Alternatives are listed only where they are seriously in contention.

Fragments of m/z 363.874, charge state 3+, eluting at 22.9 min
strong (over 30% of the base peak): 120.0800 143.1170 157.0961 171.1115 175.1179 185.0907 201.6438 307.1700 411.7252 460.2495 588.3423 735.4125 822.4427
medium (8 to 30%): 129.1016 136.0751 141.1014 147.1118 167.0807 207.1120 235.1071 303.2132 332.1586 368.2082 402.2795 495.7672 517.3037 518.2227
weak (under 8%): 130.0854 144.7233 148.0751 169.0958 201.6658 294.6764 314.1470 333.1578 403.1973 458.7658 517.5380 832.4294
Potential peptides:
1. VAPSFADVKR, 0.99
Share of listed intensity explained: 91%
Backbone bonds with an ion: 9 of 9
Protein match: Zinc metalloproteinase nas-34 (hch-1, Q21059)
Residues: 306-315
Order not fixed by the main ion series: none
Matched peaks: y1 (175.1179), y2 (303.2132), y3 (402.2795), y3++ (201.6438), y4 (517.3037), y5 (588.3423), y5++ (294.6764), y6 (735.4125), y6++ (368.2082), y7 (822.4427), y7++ (411.7252), y8++ (460.2495), y8+++ (307.1700), y9++ (495.7672), b2 (171.1115), a2 (143.1170), internal AP-CO (141.1014), internal PS-CO (157.0961), internal PS-H2O (167.0807), internal AP (169.0958), internal PS (185.0907), internal SF-CO (207.1120), internal SF (235.1071), internal PSF-H2O (314.1470), internal PSF (332.1586), internal APSF (403.1973), internal PSFAD (518.2227), Imm-F (120.0800)

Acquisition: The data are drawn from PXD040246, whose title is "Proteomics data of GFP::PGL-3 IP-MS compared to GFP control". Taxon: Caenorhabditis elegans. Sample conditions: material: embryos; treatment: heat stress (26 °C); extract: GFP-Trap immunoprecipitation. The digest was prepared with trypsin. Tandem mass spectra were obtained on Orbitrap Exploris 480 by means of HCD fragmentation.